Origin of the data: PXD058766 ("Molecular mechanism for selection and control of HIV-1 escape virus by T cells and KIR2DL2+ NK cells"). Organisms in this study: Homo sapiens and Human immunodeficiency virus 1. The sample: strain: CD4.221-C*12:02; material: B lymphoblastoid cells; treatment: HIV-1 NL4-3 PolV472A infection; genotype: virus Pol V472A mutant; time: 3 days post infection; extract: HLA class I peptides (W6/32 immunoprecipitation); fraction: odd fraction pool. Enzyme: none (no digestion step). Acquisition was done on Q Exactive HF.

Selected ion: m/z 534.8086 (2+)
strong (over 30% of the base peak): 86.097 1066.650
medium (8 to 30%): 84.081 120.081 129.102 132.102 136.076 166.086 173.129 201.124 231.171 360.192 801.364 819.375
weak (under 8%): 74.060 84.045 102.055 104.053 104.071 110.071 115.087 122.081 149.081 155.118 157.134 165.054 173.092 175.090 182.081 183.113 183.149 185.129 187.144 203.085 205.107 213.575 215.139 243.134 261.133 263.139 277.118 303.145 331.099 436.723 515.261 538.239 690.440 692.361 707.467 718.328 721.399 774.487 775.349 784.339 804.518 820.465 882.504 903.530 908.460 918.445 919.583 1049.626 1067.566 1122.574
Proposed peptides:
1. KVKFASLEF, probability 90%
Mods: none; Chemical formula: C52H81N11O13; Calculated monoisotopic mass: 1067.6015 Da; Matched intensity: 25%; Backbone bonds with an ion: 2 of 8; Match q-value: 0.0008; Protein match: ER membrane protein complex subunit 1 (EMC1, Q8N766); Location: 39-47; Protein's organism: Homo sapiens; Precursor neutral mass: 1067.603 Da; Order not fixed by the main ion series: K1-L7
Fragment ions: y1 +F = 166.09; b7 = 774.49; b8 +E = 903.53; y2-H2O = 277.12; E-H2O immonium = 84.05; K-NH3 immonium = 84.08; L/I immonium = 86.10; E immonium = 102.06; F immonium = 120.08